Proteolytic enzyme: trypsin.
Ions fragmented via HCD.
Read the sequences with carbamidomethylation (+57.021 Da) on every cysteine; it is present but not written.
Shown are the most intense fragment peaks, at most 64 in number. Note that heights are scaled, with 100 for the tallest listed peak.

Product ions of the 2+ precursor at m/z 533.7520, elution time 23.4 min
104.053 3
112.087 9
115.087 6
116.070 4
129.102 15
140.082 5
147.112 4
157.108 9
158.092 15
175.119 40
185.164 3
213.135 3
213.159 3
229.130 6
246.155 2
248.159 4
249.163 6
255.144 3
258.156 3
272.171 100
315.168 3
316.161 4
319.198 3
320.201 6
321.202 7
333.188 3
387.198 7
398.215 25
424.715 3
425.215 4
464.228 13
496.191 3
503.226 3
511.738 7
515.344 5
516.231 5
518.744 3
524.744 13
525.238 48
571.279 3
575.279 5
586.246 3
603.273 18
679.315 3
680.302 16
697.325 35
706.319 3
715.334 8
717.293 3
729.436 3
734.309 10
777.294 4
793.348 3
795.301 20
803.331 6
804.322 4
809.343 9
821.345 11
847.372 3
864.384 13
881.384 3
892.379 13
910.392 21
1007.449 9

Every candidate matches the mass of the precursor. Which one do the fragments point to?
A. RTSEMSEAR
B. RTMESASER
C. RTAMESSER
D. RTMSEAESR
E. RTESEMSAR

Option E, RTESEMSAR.

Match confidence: 99%
Assigned peaks:
- y1, 175.12
- y2, 246.16
- y3, 333.19
- y4, 464.23
- y6, 680.30
- y7, 809.34
- y8, 910.39
- b2, 258.16
- b3, 387.20
- b5, 603.27
- b6, 734.31
- b7, 821.35
- b8, 892.38
- y1-H2O, 157.11
- y1-NH3, 158.09
- y2-NH3, 229.13
- y3-NH3, 316.16
- b5-NH3, 586.25
- b6-NH3, 717.29
- b7-H2O, 803.33
- b7-NH3, 804.32
- a5, 575.28
- a6, 706.32
- a7, 793.35
- a8, 864.38
- prec-H2O^2, 524.74
- prec-NH3^2, 525.24
- immonium M, 104.05
- immonium R-NH3, 112.09